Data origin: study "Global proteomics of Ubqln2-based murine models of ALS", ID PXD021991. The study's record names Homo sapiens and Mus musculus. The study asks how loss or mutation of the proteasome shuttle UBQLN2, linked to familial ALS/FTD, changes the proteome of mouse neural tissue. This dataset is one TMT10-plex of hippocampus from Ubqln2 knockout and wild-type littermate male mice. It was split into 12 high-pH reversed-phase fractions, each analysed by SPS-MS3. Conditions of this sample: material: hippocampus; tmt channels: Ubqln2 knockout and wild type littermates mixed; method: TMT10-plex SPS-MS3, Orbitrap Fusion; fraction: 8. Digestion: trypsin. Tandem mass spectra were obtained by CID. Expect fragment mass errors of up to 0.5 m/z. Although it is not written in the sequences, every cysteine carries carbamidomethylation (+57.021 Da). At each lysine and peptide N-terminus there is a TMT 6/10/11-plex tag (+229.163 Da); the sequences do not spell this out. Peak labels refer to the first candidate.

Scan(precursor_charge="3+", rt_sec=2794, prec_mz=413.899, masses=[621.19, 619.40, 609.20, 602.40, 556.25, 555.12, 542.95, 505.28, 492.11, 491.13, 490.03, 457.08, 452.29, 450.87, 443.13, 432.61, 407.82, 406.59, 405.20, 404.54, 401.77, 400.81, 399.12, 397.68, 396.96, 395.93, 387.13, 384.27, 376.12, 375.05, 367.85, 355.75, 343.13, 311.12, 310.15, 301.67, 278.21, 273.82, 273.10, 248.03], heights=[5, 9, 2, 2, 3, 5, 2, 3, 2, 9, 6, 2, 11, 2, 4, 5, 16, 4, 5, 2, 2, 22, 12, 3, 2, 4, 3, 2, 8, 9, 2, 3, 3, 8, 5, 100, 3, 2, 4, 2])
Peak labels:
m/z 301.67: b4(2+)
m/z 491.13: y2
m/z 375.05: b5(2+)
m/z 492.11: y2 13C
Proposed peptide: AMGIM[Oxidation]DK
ID confidence: 0.70
Next best: AM[Oxidation]GIMDK - 0.20
The fragments leave the site open.
Precursor neutral mass: 1238.675 Da